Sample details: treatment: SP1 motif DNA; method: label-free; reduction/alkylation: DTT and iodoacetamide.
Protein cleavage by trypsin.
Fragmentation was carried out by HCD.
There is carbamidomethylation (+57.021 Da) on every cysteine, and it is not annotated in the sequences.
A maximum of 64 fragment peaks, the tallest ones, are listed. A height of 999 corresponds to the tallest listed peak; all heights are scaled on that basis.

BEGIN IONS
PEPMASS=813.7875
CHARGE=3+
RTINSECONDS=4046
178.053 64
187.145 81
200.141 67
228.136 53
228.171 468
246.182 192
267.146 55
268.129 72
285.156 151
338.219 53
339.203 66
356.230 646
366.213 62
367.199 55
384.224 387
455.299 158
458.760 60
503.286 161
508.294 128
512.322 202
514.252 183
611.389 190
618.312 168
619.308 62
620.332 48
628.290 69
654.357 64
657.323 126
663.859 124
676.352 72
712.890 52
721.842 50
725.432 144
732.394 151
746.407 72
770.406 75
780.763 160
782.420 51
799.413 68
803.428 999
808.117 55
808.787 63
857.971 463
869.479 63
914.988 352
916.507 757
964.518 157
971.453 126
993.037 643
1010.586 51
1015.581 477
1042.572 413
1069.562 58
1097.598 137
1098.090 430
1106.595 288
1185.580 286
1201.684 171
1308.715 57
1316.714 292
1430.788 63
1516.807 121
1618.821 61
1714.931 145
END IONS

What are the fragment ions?
y2 (246.18), y4 (503.29), y5 (618.31), y6 (746.41), y7 (803.43), y8 (916.51), y8^2 (458.76), y9 (1015.58), y9^2 (508.29), y11 (1201.68), y12 (1316.71), y14 (1516.81), y16 (1714.93), y16^2 (857.97), y17^2 (914.99), y18^2 (964.52), y19^2 (993.04), y20^2 (1042.57), y21^2 (1106.60), y22^3 (780.76), b2 (228.17), b3 (356.23), b4 (455.30), b5 (512.32), b6 (611.39), b7 (725.43), b14^2 (712.89), b21^2 (1097.60), y21-17^2 (1098.09), b3-18 (338.22), b3-17 (339.20), b13-18^2 (654.36), precursor-17^3 (808.12), internal QV-28 (200.14), internal QV (228.14), internal QVG (285.16), internal QVGV (384.22), internal PTSID (514.25)

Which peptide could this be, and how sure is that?
VKQVGVNPTSIDSVVIGKDQEVK
Estimated probability: 99%
Close rivals: none